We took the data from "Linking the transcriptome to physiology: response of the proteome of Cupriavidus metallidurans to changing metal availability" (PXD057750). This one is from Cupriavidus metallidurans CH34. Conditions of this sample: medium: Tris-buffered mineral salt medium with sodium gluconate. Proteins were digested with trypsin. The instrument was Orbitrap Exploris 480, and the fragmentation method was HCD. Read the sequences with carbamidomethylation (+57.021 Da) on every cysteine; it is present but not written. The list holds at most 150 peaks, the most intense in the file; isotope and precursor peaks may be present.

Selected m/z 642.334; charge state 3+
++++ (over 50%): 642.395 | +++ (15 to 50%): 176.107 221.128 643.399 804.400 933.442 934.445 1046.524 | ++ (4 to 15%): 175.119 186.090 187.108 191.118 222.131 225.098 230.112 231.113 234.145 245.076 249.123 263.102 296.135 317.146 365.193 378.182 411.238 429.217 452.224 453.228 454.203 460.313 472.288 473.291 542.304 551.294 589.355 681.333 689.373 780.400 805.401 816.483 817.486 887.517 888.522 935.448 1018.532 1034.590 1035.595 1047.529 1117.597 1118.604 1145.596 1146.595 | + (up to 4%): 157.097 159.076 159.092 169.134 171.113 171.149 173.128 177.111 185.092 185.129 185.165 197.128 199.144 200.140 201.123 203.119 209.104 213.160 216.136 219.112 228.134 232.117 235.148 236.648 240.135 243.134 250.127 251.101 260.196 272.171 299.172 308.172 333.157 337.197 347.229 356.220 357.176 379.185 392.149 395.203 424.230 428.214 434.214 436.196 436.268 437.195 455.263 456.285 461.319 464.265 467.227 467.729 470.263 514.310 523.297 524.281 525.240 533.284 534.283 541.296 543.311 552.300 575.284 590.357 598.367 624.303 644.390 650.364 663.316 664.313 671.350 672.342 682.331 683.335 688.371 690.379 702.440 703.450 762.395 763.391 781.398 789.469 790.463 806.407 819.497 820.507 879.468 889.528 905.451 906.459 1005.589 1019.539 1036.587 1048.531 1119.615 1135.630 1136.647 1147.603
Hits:
  RASNIFDELVVGVAHSPN (99%)
PTMs: none
Formula: C84H133N25O27
Calculated mass: 1923.9803 Da
Cleavages seen: 13 of 17
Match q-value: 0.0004
Observed mass: 1923.980 Da
Ion assignments: 228.134: int(GVA), 230.112: y2, 296.135: int(AHS), 308.172: int(VAH), 317.146: y3, 365.193: int(GVAH), 395.203: int(VAHS), 429.217: b4, 436.196: y4-H2O, 454.203: y4, 467.227: b8++, 467.729: b8++ M+1, 514.310: a5, 525.240: y5, 542.304: b5, 543.311: b5 M+1, 624.303: y6, 663.316: y7-H2O, 672.342: b6-NH3, 681.333: y7, 682.331: y7 M+1, 683.335: y7 M+2, 689.373: b6, 690.379: b6 M+1, 762.395: y8-H2O, 780.400: y8, 781.398: y8 M+1, 804.400: b7, 805.401: b7 M+1, 806.407: b7 M+2, 879.468: y9, 905.451: a8, 906.459: a8 M+1, 933.442: b8, 934.445: b8 M+1, 935.448: b8 M+2, 1018.532: a9, 1019.539: a9 M+1, 1046.524: b9, 1047.529: b9 M+1, 1048.531: b9 M+2, 1117.597: a10, 1118.604: a10 M+1, 1119.615: a10 M+2, 1145.596: b10, 1146.595: b10 M+1, 1147.603: b10 M+2